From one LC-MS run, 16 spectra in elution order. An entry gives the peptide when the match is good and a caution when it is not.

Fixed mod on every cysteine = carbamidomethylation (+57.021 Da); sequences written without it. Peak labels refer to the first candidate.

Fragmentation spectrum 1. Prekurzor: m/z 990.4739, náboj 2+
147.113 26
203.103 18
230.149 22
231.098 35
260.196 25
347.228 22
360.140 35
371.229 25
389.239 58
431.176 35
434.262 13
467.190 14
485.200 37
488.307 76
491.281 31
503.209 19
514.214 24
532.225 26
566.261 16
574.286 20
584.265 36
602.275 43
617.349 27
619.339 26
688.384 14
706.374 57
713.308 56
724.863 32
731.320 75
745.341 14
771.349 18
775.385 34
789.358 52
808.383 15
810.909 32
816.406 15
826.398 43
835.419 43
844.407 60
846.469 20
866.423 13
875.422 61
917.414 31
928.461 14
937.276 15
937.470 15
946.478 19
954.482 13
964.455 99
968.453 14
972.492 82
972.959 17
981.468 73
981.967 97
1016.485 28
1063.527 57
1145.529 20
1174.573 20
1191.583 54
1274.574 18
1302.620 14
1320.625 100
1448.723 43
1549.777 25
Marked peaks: 147.11 [y1]; 203.10 [a2]; 230.15 [int TK]; 231.10 [b2]; 260.20 [y2]; 347.23 [y3]; 360.14 [b3]; 431.18 [b4]; 434.26 [y4]; 491.28 [y5]; 514.21 [b5-H2O]; 532.23 [b5]; 619.34 [y7]; 706.37 [y8]; 724.86 [y14++]; 745.34 [b14++]; 771.35 [b7-H2O]; 775.39 [y15++]; 789.36 [b7]; 810.91 [y16++]; 835.42 [y9]; 866.42 [y17-H2O++]; 875.42 [y17++]; 917.41 [b8]; 964.46 [y10]; 981.47 [p-H2O++]; 981.97 [p-NH3++]; 1016.49 [b9]; 1063.53 [y11]; 1145.53 [b10]; 1191.58 [y12]; 1274.57 [b11]; 1302.62 [y13-H2O]; 1320.63 [y13]; 1448.72 [y14]; 1549.78 [y15]
Peptide matches:
1. TEEATKEQVEESGAGSSLK [0.99]
Error: +0.1 ppm; Backbone bonds with an ion: 16 of 18; From protein: Golgb1 protein (Golgb1, B2RWW2); Protein positions: 942-960

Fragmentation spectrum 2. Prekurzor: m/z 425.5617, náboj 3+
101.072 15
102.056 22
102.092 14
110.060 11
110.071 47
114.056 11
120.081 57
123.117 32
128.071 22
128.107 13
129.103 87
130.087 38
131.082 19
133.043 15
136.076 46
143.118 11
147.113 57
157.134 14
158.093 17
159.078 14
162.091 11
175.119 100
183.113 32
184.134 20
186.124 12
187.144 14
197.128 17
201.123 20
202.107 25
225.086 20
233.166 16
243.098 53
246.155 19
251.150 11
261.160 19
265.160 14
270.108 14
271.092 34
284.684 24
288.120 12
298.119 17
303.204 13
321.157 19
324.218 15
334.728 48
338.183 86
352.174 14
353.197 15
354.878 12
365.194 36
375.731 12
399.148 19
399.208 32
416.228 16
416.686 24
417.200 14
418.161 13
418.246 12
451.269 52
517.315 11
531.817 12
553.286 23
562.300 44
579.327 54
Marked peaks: 110.07 [imm H]; 120.08 [imm F]; 133.04 [imm C(cam)]; 158.09 [y1-NH3]; 175.12 [y1]; 186.12 [b3-H2O++]; 399.21 [y3]
Peptide matches:
1. KFIVDCISHR [0.40]
2. TVTDVQGGDVRK [0.05]
The evidence is split between these peptides.

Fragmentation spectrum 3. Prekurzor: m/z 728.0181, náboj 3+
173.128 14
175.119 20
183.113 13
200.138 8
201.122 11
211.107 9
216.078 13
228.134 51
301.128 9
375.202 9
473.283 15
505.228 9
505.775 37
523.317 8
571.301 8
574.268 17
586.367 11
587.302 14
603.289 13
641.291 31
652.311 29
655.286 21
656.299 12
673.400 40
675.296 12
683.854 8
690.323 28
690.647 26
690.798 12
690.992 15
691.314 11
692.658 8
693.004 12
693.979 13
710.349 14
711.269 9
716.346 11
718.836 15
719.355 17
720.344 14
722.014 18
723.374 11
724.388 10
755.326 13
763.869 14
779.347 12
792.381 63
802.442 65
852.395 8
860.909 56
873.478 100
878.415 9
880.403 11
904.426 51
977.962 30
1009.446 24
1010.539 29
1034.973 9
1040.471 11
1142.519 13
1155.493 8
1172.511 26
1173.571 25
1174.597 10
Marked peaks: 173.13 [int SI-CO]; 175.12 [y1]; 183.11 [int SI-H2O]; 200.14 [a2]; 201.12 [int SI]; 211.11 [b2-NH3]; 228.13 [b2]; 301.13 [int YH]; 375.20 [b3]; 473.28 [y4]; 505.23 [b9++]; 505.78 [y9++]; 586.37 [y5]; 587.30 [y10++]; 603.29 [y16+++]; 652.31 [y17+++]; 655.29 [b11++]; 673.40 [y6]; 690.32 [y18+++]; 722.01 [p-H2O+++]; 755.33 [b13++]; 763.87 [y13++]; 792.38 [y14++]; 802.44 [y7]; 852.40 [y15-NH3++]; 860.91 [y15++]; 873.48 [y8]; 880.40 [b8]; 904.43 [y16++]; 977.96 [y17++]; 1009.45 [b9]; 1010.54 [y9]; 1034.97 [y18++]; 1155.49 [b10-NH3]; 1172.51 [b10]
Peptide matches:
1. LNFSHGSHEYHAESIANIR [0.99]
Error: -1.2 ppm; Backbone bonds with an ion: 15 of 18; From protein: Pyruvate kinase PKLR (Pklr, P53657); Protein positions: 117-135

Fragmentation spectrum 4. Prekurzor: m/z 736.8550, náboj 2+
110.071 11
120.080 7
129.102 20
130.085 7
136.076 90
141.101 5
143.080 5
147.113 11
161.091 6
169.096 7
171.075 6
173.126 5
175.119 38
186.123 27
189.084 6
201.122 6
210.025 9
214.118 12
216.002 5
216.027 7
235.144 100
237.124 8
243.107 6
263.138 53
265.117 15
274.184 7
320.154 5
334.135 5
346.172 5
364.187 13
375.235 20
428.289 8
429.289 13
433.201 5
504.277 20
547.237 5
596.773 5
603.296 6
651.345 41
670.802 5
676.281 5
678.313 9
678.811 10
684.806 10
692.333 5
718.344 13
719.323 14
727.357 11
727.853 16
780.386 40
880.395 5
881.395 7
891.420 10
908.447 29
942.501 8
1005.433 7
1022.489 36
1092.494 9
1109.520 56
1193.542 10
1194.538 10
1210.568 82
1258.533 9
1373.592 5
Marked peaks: 120.08 [imm F]; 136.08 [imm Y]; 173.13 [int TV-CO]; 175.12 [y1]; 201.12 [int TV]; 235.14 [a2]; 237.12 [int YT-CO]; 243.11 [int NQ]; 263.14 [b2]; 265.12 [int YT]; 274.18 [y2]; 346.17 [b3-H2O]; 364.19 [b3]; 375.24 [y3]; 504.28 [y4]; 651.35 [y5]; 678.31 [y11-H2O++]; 678.81 [y11-NH3++]; 727.85 [p-H2O++]; 780.39 [y6]; 891.42 [y7-NH3]; 908.45 [y7]; 1022.49 [y8]; 1092.49 [y9-NH3]; 1109.52 [y9]; 1193.54 [y10-NH3]; 1194.54 [y10-NH3 M+1]; 1210.57 [y10]
Peptide matches:
1. VYTSNQEFETVR [0.99]
Error: +0.8 ppm; Backbone bonds with an ion: 10 of 11; From protein: Ubiquitin carboxyl-terminal hydrolase 47 (Usp47, Q8BY87); Protein positions: 1086-1097

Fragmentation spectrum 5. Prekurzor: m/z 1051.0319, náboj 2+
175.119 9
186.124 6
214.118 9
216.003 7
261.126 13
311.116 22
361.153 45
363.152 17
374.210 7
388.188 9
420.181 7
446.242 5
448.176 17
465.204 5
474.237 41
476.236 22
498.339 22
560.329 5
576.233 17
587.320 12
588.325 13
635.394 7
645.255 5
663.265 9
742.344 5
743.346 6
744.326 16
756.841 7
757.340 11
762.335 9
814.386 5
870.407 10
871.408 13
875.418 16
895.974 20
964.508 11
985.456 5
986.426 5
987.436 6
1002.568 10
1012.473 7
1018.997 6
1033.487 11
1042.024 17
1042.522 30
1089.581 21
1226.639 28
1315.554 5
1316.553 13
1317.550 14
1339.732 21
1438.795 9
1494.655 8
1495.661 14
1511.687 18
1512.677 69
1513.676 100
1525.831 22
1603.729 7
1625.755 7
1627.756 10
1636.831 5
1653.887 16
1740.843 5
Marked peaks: 175.12 [y1]; 311.12 [b2]; 420.18 [a3]; 448.18 [b3]; 498.34 [y4]; 576.23 [b4]; 635.39 [y5]; 645.26 [b5-H2O]; 663.27 [b5]; 744.33 [b6-H2O]; 762.34 [b6]; 875.42 [b7]; 895.97 [y15++]; 964.51 [y16++]; 1012.47 [b8]; 1042.02 [p-H2O++]; 1042.52 [p-NH3++]; 1089.58 [y9]; 1226.64 [y10]; 1339.73 [y11]; 1438.80 [y12]; 1525.83 [y13]; 1603.73 [b13]; 1653.89 [y14]
Peptide matches:
1. (+42.01)-MHHQSVLHSGYFHPLLR [0.99]
Error: +0.8 ppm; Backbone bonds with an ion: 11 of 16; From protein: Delta-aminolevulinic acid dehydratase (Alad, P10518); Protein positions: 1-17
Likely interfering peptide: NVM(+15.99)LLPVGSADDGAHSQNEK/2 at m/z 1049.50, with 214.12 [b2]; 361.15 [b3]; 474.24 [b4]; 587.32 [b5]; 742.34 [y6]; 870.41 [y8]; 1315.55 [y13]

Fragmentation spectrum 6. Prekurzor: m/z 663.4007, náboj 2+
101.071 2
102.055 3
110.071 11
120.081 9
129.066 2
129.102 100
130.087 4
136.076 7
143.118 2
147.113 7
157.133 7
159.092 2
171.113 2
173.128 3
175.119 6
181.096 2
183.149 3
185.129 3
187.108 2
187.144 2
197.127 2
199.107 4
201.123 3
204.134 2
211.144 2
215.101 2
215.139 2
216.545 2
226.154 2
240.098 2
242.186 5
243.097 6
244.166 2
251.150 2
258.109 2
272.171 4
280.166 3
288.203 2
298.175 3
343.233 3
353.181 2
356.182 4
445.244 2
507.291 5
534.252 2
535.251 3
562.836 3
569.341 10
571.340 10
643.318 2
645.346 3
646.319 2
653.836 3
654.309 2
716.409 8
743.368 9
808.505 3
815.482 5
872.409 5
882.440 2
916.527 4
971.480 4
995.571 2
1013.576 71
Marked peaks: 120.08 [imm F]; 157.13 [a2]; 175.12 [y1]; 185.13 [b2]; 272.17 [y2]; 280.17 [int PTV-H2O]; 298.18 [int PTV]; 445.24 [int PTVF]; 507.29 [y9++]; 569.34 [y5]; 571.34 [y10++]; 716.41 [y6]; 815.48 [y7]; 916.53 [y8]; 995.57 [y9-H2O]; 1013.58 [y9]
Peptide matches:
1. ALKPTVFPTVPR [0.99]
Error: +0.1 ppm; Backbone bonds with an ion: 8 of 11; From protein: Long-chain-fatty-acid--CoA ligase 5 (Acsl5, Q8JZR0); Protein positions: 342-353

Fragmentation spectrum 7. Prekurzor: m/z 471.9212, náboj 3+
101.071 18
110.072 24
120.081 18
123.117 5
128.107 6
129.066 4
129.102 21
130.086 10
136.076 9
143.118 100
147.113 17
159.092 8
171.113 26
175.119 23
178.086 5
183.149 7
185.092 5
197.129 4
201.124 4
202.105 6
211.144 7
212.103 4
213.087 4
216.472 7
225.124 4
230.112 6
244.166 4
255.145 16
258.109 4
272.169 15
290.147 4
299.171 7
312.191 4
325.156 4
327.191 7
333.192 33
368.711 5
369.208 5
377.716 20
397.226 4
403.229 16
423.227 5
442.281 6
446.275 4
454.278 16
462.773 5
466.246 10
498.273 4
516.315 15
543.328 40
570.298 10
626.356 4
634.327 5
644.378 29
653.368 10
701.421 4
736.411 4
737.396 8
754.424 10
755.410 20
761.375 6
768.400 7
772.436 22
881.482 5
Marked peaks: 101.07 [imm Q]; 110.07 [imm H]; 120.08 [imm F]; 175.12 [y1]; 185.09 [b3-NH3++]; 290.15 [y2]; 327.19 [y5++]; 403.23 [y3]; 466.25 [p-NH3+++]; 516.32 [y4]; 570.30 [y9-NH3++]; 634.33 [y10-H2O++]; 653.37 [y5]; 761.38 [b6]; 768.40 [y6]; 881.48 [y7]
Peptide matches:
1. KEQFLDHLLDR [0.99]
Error: +0.4 ppm; Backbone bonds with an ion: 7 of 10; From protein: Cytosolic phospholipase A2 gamma (Pla2g4c, Q64GA5); Protein positions: 339-349

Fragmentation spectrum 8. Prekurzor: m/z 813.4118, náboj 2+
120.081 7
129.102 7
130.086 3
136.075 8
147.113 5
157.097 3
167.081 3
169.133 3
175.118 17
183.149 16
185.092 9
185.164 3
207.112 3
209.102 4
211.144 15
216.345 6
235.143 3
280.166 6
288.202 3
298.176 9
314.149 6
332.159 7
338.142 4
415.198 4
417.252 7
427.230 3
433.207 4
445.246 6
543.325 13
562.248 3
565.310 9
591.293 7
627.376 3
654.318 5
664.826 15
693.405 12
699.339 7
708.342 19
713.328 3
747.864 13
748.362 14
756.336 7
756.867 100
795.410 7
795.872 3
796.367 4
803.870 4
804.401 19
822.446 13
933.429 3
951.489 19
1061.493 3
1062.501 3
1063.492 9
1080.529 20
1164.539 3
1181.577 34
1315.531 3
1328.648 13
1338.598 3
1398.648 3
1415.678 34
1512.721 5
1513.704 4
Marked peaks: 120.08 [imm F]; 136.08 [imm Y]; 157.10 [int PS-CO]; 167.08 [int PS-H2O]; 175.12 [y1]; 183.15 [a2]; 185.09 [int PS]; 211.14 [b2]; 280.17 [b3-H2O]; 288.20 [y2]; 298.18 [b3]; 314.15 [int PSF-H2O]; 332.16 [int PSF]; 417.25 [a4]; 427.23 [b4-H2O]; 433.21 [int PSFT]; 445.25 [b4]; 562.25 [int PSFTE]; 565.31 [y4]; 591.29 [y9++]; 664.83 [y10++]; 693.41 [y5]; 699.34 [y11-H2O++]; 708.34 [y11++]; 747.86 [y12-H2O++]; 748.36 [y12-NH3++]; 756.87 [y12++]; 804.40 [p-H2O++]; 822.45 [y6]; 951.49 [y7]; 1080.53 [y8]; 1181.58 [y9]; 1328.65 [y10]; 1398.65 [y11-NH3]; 1415.68 [y11]; 1512.72 [y12]
Peptide matches:
1. LPSFTEEEKNYIR [0.99]
Error: -0.4 ppm; Backbone bonds with an ion: 11 of 12; From protein: Lactase/phlorizin hydrolase (Lct, F8VPT3); Protein positions: 1189-1201

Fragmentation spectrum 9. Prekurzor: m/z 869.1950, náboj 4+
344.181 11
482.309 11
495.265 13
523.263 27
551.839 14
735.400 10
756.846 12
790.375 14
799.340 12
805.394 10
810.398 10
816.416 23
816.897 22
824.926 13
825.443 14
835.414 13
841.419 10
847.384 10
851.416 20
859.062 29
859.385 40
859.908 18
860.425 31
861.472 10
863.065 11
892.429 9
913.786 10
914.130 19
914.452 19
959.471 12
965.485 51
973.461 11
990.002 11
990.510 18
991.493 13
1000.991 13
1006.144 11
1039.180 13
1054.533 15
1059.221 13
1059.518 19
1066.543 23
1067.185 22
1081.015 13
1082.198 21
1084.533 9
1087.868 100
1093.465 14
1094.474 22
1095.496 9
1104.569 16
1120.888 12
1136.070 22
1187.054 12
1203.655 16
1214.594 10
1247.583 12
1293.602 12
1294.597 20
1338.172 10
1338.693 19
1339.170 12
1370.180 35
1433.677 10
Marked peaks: 482.31 [y4]; 551.84 [y9++]; 790.38 [b16-NH3++]; 816.42 [y13-NH3++]; 824.93 [y13++]; 913.79 [y24+++]; 959.47 [y25+++]; 973.46 [b19-NH3++]; 990.00 [y16++]; 990.51 [y16++ M+1]; 1054.53 [y17++]; 1087.87 [y29+++]; 1104.57 [b12]; 1120.89 [y30+++]; 1136.07 [y18++]; 1203.66 [b13]; 1338.17 [y24-CH4SO++]; 1370.18 [y24++]
Peptide matches:
1. LVSGIQHPGSAGVYETTQHFM(+15.99)DIKEHLHVVK [0.90]
Error: -1.5 ppm; Backbone bonds with an ion: 11 of 30; From protein: Protein ERGIC-53 (Lman1, Q9D0F3); Protein positions: 424-454

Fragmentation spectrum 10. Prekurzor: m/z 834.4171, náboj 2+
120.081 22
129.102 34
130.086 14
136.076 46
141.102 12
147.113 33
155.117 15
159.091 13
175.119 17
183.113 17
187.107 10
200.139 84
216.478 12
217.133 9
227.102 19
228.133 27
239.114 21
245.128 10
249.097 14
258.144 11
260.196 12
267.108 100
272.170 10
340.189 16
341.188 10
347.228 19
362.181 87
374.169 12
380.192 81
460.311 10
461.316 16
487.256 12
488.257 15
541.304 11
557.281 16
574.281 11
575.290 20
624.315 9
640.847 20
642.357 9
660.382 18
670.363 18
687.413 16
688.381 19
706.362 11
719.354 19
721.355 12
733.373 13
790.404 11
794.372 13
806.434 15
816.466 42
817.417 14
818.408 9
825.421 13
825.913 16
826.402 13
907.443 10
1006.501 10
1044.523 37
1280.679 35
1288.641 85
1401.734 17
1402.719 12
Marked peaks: 120.08 [imm F]; 129.10 [y1-H2O]; 130.09 [y1-NH3]; 147.11 [y1]; 187.11 [int VS]; 217.13 [int PF-CO]; 227.10 [int PE]; 239.11 [a2]; 245.13 [int PF]; 249.10 [b2-H2O]; 260.20 [y2]; 267.11 [b2]; 340.19 [int EIP]; 362.18 [b3-H2O]; 374.17 [int FPE]; 380.19 [b3]; 487.26 [int EIPF]; 574.28 [b10-H2O++]; 624.32 [b5]; 719.35 [y6]; 825.91 [p-NH3++]; 1044.52 [y9]; 1288.64 [y11]; 1401.73 [y12]
Peptide matches:
1. HEIPFPEVSEDQLK [0.99]
Error: -0.4 ppm; Backbone bonds with an ion: 6 of 13; From protein: Cytosolic phospholipase A2 gamma (Pla2g4c, Q64GA5); Protein positions: 463-476

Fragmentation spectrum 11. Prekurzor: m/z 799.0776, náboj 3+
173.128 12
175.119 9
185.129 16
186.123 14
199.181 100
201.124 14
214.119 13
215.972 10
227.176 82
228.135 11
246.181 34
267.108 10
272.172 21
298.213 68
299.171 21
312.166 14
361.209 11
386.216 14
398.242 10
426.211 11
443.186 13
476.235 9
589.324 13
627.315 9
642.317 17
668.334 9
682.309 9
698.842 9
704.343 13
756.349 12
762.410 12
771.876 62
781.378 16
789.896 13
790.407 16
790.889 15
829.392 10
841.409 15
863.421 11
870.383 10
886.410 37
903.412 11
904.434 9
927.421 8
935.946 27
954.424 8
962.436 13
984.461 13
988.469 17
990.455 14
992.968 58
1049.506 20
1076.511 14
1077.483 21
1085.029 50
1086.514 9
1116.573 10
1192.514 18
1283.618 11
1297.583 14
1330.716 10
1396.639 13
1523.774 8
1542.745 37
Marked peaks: 185.13 [int IA]; 186.12 [int NV-CO]; 199.18 [a2]; 214.12 [int NV]; 227.18 [b2]; 228.14 [int IN]; 246.18 [y2]; 298.21 [b3]; 299.17 [int AIN]; 361.21 [y3]; 398.24 [int AINV]; 443.19 [int NVND]; 476.24 [y4]; 589.32 [y5]; 704.34 [y6]; 771.88 [y13++]; 829.39 [y14++]; 841.41 [y7]; 886.41 [y15++]; 927.42 [y16-NH3++]; 935.95 [y16++]; 984.46 [y17-NH3++]; 988.47 [y8]; 992.97 [y17++]; 1049.51 [y18++]; 1076.51 [y19-NH3++]; 1085.03 [y19++]; 1116.57 [y9]; 1542.75 [y13]
Peptide matches:
1. IIAINVNDPEAEKFHDIDDVK [0.99]
Error: +1.8 ppm; Backbone bonds with an ion: 15 of 20; From protein: Inorganic pyrophosphatase 2, mitochondrial (Ppa2, Q91VM9); Protein positions: 199-219

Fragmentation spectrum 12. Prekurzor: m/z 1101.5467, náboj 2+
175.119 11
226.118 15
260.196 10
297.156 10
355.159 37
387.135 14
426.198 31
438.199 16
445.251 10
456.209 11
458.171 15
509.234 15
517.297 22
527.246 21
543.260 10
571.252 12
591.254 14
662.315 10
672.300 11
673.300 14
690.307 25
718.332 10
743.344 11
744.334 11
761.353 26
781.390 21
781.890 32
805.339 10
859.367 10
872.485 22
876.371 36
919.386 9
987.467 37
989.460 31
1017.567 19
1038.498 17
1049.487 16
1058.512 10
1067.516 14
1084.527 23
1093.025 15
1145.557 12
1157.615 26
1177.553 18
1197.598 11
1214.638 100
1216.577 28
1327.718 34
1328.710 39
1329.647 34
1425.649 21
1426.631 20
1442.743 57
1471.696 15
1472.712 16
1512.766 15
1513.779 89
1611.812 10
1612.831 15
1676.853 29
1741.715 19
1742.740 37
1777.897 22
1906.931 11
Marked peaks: 591.25 [b5]; 672.30 [b6-H2O]; 673.30 [b6-NH3]; 690.31 [b6]; 743.34 [b7-H2O]; 744.33 [b7-NH3]; 761.35 [b7]; 987.47 [y8]; 1084.53 [b10-H2O]; 1093.03 [p-NH3++]; 1512.77 [y13]; 1611.81 [y14]
Peptide matches:
1. SQNNFVAILDLPEGEHQYK [0.60]

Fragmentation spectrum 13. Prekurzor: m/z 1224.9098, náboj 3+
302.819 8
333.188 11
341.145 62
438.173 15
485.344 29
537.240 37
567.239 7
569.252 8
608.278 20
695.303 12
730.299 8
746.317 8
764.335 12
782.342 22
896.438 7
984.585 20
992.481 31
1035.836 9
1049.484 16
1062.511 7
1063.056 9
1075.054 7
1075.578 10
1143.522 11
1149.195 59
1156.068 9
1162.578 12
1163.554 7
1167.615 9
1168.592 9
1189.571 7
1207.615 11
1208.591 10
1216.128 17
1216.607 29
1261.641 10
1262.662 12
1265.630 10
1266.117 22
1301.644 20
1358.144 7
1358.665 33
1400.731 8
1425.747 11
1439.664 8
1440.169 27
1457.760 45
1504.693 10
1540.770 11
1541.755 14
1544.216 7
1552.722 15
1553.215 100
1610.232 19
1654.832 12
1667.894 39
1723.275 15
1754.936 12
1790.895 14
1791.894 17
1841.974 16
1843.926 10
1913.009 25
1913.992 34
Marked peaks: 485.34 [y4]; 569.25 [b5]; 984.59 [y9]; 1262.66 [y11]; 1265.63 [y22++]; 1358.14 [y24++]; 1425.75 [y12]; 1439.66 [y25++]; 1540.77 [y13]; 1544.22 [y27-NH3++]; 1552.72 [y27++]; 1790.90 [y15]; 1791.89 [y15 M+1]
Peptide matches:
1. VEPENPEYNAGYADVAYHLDYYDGNSLQPLKK [0.90]
Error: +0.5 ppm; Backbone bonds with an ion: 10 of 31; From protein: Interferon induced protein with tetratricopeptide repeats 1B like 2 (Ifit1bl2, Q3U687); Protein positions: 175-206

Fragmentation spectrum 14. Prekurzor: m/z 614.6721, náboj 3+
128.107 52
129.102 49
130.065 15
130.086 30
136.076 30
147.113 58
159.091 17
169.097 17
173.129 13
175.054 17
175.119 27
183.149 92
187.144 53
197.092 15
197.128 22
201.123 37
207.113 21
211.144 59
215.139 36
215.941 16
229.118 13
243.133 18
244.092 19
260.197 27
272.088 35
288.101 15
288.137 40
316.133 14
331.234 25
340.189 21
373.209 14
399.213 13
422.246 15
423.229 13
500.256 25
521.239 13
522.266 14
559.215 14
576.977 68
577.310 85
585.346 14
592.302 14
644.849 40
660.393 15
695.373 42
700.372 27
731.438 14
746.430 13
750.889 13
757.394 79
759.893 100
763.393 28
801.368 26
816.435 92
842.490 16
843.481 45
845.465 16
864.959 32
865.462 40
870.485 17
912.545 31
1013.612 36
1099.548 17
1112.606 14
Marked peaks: 129.10 [y1-H2O]; 130.09 [y1-NH3]; 147.11 [y1]; 183.15 [a2]; 211.14 [b2]; 260.20 [y2]; 331.23 [y3]; 340.19 [int PLE]; 576.98 [y15+++]; 577.31 [y15+++ M+1]; 644.85 [y11++]; 695.37 [y12++]; 750.89 [y13-H2O++]; 759.89 [y13++]; 816.44 [y14++]; 864.96 [y15++]; 865.46 [y15++ M+1]
Peptide matches:
1. LPLETPAFREELDALK [0.99]
Error: +0.5 ppm; Backbone bonds with an ion: 8 of 15; From protein: Trafficking protein particle complex subunit 6A (Trappc6a, Q78XR0); Protein positions: 52-67

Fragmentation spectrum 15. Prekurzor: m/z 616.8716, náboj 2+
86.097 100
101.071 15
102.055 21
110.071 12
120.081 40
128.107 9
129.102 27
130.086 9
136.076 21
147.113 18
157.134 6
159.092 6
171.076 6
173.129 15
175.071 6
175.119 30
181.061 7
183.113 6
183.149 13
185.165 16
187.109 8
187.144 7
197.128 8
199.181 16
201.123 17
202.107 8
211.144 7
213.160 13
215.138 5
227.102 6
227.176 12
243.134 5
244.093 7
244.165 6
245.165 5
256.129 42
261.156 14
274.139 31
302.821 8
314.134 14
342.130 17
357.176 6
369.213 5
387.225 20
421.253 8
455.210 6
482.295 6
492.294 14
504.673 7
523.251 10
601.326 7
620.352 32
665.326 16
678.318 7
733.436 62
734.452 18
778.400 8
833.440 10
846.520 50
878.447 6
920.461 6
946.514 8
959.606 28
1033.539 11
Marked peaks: 86.10 [imm L/I]; 101.07 [imm Q]; 120.08 [imm F]; 175.07 [b2]; 175.12 [y1]; 185.17 [int VL-CO]; 187.11 [int SV]; 199.18 [int LL-CO]; 213.16 [int VL]; 227.18 [int LL]; 256.13 [b3-H2O]; 274.14 [b3]; 369.21 [b4-H2O]; 387.23 [b4]; 421.25 [y3]; 482.30 [b5-H2O]; 492.29 [y4]; 620.35 [y5]; 733.44 [y6]; 846.52 [y7]; 959.61 [y8]
Peptide matches:
1. SSVLLIQAFVR [0.99]
Error: -0.2 ppm; Backbone bonds with an ion: 8 of 10; From protein: Unconventional myosin-Ia (Myo1a, O88329); Protein positions: 745-755

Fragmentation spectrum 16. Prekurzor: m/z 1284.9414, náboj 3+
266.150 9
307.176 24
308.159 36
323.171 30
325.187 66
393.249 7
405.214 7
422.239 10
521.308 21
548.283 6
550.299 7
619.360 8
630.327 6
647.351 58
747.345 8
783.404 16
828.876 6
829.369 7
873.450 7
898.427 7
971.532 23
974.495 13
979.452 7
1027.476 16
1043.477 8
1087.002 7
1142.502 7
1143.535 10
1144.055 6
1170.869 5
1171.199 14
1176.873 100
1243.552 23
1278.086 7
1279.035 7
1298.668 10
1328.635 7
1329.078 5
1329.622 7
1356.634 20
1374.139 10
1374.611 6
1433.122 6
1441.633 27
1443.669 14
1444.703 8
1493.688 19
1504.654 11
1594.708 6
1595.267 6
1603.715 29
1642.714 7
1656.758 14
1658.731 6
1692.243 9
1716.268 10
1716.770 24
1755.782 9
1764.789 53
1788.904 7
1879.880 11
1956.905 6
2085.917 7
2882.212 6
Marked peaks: 307.18 [b3-H2O]; 308.16 [b3-NH3]; 323.17 [int PPQ]; 325.19 [b3]; 393.25 [y3]; 405.21 [b4-NH3]; 422.24 [b4]; 521.31 [y4]; 548.28 [int PPQPQ]; 550.30 [int PQPQV]; 619.36 [a6]; 630.33 [b6-NH3]; 647.35 [b6]; 747.35 [y12++]; 783.40 [y6]; 828.88 [y13++]; 898.43 [y7]; 971.53 [b9]; 1027.48 [y8]; 1043.48 [y18++]; 1142.50 [y9]; 1176.87 [y31+++]; 1243.55 [y10]; 1278.09 [y22++]; 1298.67 [b12]; 1356.63 [y11]; 1433.12 [y25-NH3++]; 1441.63 [y25++]; 1493.69 [y12]; 1594.71 [y28-H2O++]; 1603.72 [y28++]; 1656.76 [y13]; 1658.73 [y29-H2O++]; 1716.27 [y30++]; 1716.77 [y30++ M+1]; 1755.78 [y31-H2O++]; 1764.79 [y31++]; 1879.88 [b17-NH3]; 1956.91 [y17]; 2085.92 [y18]
Peptide matches:
1. NPLPPQPQVPETPWADEGGSVYHLTDEDFDQFVK [0.99]
Error: +1.8 ppm; Backbone bonds with an ion: 17 of 33; From protein: Protein disulfide-isomerase A5 (Pdia5, Q921X9); Protein positions: 256-289

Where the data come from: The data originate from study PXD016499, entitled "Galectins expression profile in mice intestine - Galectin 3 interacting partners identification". Species: Mus musculus. Recorded for this sample: strain: C57BL/6; material: jejunum enterocytes. The proteins underwent trypsin digestion. Peptides were fragmented with HCD.